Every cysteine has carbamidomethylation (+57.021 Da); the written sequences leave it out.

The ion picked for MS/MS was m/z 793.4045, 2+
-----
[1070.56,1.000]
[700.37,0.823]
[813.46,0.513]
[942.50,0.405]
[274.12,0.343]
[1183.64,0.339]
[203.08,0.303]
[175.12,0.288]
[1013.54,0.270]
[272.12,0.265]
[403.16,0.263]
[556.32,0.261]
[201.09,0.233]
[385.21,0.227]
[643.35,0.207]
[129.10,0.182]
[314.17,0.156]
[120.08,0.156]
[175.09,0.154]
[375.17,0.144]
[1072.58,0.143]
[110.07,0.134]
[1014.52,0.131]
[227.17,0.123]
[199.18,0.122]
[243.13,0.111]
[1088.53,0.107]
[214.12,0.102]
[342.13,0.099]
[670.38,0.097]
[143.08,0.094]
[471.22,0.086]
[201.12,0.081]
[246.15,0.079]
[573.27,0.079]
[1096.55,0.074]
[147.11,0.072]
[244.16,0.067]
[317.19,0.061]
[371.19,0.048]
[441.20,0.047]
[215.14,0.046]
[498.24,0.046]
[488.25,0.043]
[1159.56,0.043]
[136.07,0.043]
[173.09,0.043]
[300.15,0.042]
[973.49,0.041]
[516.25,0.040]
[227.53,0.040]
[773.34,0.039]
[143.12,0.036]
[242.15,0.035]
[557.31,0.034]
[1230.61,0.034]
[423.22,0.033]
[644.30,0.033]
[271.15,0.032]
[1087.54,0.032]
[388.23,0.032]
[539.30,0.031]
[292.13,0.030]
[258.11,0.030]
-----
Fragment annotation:
175.12 → y1 +R
246.15 → y2 +A
317.19 → y3 +A
388.23 → y4 +A
556.32 → y6 +PA
643.35 → y7 +S
700.37 → y8 +G
813.46 → y9 +L
942.50 → y10 +E
1013.54 → y11 +A
1070.56 → y12 +G
1183.64 → y13 +L
203.08 → b2 +MA
274.12 → b3 +A
403.16 → b4 +E
516.25 → b5 +L
573.27 → b6 +G
644.30 → b7 +A
773.34 → b8 +E
539.30 → y6-NH3
498.24 → b5-H2O
175.09 → a2
375.17 → a4
143.08 → int. AA
173.09 → int. AE-CO
201.09 → int. AE
214.12 → int. AAA
215.14 → int. EL-CO
242.15 → int. LGA
243.13 → int. EL
258.11 → int. GAE
272.12 → int. AAE
314.17 → int. AEL
371.19 → int. AELG
385.21 → int. AAEL
Ranked matches:
- MAAELGAELGSPAAAAR: 99%
PTMs: none
Formula: C66H112N20O23S
Mass error: +0.9 ppm
Share of listed intensity explained: 76%
From protein: histidine kinase (MXAN_6688, Q1CXR8)
Residues: 154-170
Species: Myxococcus xanthus
Order not fixed by the main ion series: M1-A2, P12-A13

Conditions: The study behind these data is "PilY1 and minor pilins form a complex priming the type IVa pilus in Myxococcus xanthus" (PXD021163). The analysed material came from Myxococcus xanthus DK 1622. Sample conditions: strain: DK1622 derivative. The protein sample was treated with trypsin for digestion. The instrument was Q Exactive.